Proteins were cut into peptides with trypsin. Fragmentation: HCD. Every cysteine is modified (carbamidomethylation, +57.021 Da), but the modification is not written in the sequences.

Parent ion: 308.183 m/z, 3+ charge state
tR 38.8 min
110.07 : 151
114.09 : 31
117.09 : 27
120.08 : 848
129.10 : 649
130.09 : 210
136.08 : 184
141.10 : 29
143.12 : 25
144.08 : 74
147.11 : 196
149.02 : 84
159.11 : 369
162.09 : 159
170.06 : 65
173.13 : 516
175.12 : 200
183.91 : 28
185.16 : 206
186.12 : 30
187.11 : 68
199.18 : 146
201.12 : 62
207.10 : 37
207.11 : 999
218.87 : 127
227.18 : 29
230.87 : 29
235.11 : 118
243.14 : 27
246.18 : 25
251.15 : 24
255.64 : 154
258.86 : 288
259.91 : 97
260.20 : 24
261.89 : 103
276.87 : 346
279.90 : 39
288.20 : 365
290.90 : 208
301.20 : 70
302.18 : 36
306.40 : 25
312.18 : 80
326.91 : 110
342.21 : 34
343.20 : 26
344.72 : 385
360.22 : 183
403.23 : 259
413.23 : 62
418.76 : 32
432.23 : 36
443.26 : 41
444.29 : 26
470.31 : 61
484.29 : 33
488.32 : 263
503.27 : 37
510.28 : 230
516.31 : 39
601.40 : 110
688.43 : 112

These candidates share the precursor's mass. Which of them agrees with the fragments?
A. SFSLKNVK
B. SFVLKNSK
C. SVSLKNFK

Answer: A, SFSLKNVK. b and y ions matched: 9 for A, 4 for B and 2 for C.

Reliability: 99%
Peak identities: 147.11 [y1]; 246.18 [y2]; 360.22 [y3]; 488.32 [y4]; 601.40 [y5]; 301.20 [y5^2]; 688.43 [y6]; 344.72 [y6^2]; 235.11 [b2]; 129.10 [y1-H2O]; 130.09 [y1-NH3]; 342.21 [y3-H2O]; 343.20 [y3-NH3]; 470.31 [y4-H2O]; 207.11 [a2]; 302.18 [precursor-H2O^3]; 443.26 [internal SLKN]; 120.08 [immonium F]